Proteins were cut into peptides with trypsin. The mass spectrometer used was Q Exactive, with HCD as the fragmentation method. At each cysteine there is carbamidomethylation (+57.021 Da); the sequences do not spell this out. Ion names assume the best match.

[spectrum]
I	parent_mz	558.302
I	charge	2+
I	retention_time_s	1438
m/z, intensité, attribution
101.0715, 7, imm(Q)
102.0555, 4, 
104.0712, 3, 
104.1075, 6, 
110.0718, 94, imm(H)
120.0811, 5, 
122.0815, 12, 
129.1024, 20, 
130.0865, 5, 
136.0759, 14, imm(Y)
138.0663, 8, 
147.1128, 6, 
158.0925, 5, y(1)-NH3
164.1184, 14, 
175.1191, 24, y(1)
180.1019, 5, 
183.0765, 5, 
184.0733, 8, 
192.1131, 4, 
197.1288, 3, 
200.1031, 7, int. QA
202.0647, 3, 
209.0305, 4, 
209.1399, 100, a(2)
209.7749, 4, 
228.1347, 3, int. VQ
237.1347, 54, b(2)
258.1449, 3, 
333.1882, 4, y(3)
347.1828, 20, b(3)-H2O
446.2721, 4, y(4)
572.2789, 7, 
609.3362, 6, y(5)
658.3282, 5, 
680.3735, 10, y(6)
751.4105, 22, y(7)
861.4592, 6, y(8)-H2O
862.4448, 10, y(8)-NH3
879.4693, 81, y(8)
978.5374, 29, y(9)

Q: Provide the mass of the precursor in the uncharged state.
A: Using (m/z − 1.00728) × 2, the mass is 1114.589 Da.

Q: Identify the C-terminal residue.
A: It is arginine (R).

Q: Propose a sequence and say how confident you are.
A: HVQAAYLSAR
Assignment confidence: 0.99

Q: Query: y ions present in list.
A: y1, y3, y4, y5, y6, y7, y8 and y9.